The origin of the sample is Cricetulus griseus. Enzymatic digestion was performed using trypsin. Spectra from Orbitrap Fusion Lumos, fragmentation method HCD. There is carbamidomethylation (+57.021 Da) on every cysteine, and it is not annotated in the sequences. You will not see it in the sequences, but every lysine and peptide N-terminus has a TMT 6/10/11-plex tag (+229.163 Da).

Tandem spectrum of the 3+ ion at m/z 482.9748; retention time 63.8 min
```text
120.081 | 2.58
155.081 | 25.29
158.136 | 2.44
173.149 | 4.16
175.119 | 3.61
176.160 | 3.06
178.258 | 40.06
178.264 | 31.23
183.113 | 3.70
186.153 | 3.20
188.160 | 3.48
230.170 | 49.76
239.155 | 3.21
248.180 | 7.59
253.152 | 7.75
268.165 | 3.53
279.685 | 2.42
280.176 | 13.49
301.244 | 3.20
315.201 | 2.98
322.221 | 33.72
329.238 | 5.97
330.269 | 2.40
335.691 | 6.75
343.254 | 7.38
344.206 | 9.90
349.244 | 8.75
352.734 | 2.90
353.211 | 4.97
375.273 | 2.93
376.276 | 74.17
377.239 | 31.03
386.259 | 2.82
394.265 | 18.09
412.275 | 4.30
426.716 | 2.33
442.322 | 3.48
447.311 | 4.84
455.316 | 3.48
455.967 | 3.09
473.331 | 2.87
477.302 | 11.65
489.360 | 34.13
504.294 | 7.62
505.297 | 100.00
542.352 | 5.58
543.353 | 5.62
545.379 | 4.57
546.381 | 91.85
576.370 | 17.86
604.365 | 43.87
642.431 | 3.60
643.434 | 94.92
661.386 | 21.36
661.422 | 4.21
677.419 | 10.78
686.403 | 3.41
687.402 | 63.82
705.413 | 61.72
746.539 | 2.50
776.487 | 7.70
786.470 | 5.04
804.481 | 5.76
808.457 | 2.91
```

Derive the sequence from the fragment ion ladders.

Precursor m/z 482.9748 at 3+ works out to 1445.903 Da neutral mass.

The y series goes from the C-terminus, and its starting value is water plus a proton (19.018):
y1 376.276: +357.258 = K(+229.16)
y2 489.360: +113.084 = L/I
y3 546.381: +57.021 = G
y4 643.434: +97.053 = P
Difference between MH+ and the last y ion: 803.48 = a gap that this step does not resolve

For the b series, read from the N-terminus and start from a proton (1.007):
b1 377.239: +376.232 = F with the terminal +229.16
b2 505.297: +128.058 = Q
b3 604.365: +99.068 = V
b4 705.413: +101.048 = T
b5 804.481: +99.068 = V

The assignment is FQVTVPGIK, and calculation gives its mass as 1445.901 Da. Caveat: nothing in these steps tells L from I.

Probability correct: 99%
Peak assignments:
  376.276 y1
  489.360 y2
  546.381 y3
  643.434 y4
  322.221 y4^2
  377.239 b1
  505.297 b2
  604.365 b3
  705.413 b4
  804.481 b5
  687.402 b4-18
  786.470 b5-18
  349.244 a1
  576.370 a3
  677.419 a4
  776.487 a5
  477.302 prec-17^3
  155.081 internal-PG
  268.165 internal-PGI
  120.081 immonium F
  230.170 tag ion